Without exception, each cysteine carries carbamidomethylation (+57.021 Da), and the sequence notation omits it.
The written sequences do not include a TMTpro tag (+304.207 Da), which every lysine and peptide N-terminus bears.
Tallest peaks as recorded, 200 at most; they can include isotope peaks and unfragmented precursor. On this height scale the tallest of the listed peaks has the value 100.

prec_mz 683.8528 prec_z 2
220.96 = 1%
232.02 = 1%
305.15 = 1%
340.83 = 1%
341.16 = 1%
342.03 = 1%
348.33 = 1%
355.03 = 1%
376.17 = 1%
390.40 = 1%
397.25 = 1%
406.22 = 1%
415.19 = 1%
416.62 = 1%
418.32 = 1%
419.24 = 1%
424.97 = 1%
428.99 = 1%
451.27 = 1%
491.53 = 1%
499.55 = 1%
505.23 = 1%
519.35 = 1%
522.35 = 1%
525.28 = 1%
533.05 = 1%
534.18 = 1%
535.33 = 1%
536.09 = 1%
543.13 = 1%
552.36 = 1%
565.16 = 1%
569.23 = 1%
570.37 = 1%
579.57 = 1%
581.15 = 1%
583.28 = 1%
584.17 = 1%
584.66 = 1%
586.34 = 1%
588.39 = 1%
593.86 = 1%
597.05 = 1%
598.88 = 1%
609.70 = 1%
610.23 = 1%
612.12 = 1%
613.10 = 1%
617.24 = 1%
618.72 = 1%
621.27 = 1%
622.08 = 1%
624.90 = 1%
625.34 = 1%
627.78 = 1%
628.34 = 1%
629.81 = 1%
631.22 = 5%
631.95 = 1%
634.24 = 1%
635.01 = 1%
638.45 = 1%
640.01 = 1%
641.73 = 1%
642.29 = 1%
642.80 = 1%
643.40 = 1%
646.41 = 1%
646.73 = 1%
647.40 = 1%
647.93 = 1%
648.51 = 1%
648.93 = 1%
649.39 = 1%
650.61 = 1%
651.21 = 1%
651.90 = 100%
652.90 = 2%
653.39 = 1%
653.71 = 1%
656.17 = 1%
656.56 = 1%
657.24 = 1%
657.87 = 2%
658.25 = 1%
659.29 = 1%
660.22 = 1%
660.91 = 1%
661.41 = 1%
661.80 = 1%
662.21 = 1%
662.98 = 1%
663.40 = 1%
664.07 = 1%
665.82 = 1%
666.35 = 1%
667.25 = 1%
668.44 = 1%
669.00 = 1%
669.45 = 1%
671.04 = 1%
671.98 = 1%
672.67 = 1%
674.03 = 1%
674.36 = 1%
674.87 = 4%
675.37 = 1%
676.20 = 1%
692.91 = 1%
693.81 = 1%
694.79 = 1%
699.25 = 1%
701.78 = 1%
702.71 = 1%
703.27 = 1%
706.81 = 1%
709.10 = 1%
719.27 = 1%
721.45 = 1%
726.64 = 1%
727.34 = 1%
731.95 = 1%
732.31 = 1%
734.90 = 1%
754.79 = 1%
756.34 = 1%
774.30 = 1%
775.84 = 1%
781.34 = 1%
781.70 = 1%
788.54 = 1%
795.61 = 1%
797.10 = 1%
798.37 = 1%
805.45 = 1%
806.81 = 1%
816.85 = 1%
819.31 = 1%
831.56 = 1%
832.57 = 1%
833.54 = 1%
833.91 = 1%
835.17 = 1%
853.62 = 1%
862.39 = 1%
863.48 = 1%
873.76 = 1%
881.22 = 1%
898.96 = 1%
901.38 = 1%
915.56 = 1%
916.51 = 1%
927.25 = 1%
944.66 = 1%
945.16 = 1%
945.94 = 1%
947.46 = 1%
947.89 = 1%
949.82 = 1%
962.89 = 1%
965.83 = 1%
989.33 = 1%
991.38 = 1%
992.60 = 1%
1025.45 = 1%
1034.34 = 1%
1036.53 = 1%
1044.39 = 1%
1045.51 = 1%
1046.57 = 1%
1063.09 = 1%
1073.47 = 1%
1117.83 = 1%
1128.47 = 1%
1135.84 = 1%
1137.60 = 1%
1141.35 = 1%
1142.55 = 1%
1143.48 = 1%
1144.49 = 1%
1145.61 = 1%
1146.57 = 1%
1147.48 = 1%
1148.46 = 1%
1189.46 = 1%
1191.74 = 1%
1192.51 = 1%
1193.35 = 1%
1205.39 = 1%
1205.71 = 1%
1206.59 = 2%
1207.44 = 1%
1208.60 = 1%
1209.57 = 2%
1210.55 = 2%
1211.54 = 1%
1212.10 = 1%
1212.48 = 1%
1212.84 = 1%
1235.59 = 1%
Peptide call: AEYIYTM[+15.9949]R (60%)
Measured neutral mass: 1365.691 Da
Fragment assignments: precursor-18(2+) (674.87)

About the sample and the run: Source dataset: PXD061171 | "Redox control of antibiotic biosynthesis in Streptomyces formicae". The sample material stems from Streptomyces formicae. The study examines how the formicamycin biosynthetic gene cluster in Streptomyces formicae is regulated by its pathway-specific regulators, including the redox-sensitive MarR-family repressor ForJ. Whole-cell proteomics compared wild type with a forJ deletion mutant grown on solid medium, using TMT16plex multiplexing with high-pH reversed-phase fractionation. Conditions of this sample: material: whole-cell biomass; medium: SFM agar; time: 5 days growth. The digestion used trypsin. The mass spectrometer used was Orbitrap Eclipse, with CID as the fragmentation method. The fragment scans are low resolution (about ±0.5 m/z).